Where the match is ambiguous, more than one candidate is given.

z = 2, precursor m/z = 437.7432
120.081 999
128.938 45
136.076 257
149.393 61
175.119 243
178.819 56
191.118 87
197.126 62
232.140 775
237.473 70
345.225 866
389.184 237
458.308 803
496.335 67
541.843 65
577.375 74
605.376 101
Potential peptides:
1) (pyro)-QSAFLIGR (secure)
Elemental formula: C40H63N11O11; Matched intensity: 78%; Cleavages seen: 5 of 7; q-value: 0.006; Residues the ladder does not order: Q1-A3
Ions assigned: imm. F at 120.08 | y1 at 175.12 | y2 at 232.14 | y3 at 345.23 | y4 at 458.31 | y5 at 605.38

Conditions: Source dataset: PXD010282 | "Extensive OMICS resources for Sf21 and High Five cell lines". Species listed for the study: Spodoptera frugiperda and Trichoplusia ni. The sample: strain: High Five; material: cells; extract: tryptic peptides, high pH reversed-phase prefractionated; method: MaxQuant Andromeda peak list, HCD FTMS. The digest was prepared with trypsin. Fragments with a clear isotope pattern were recalculated as singly charged ions.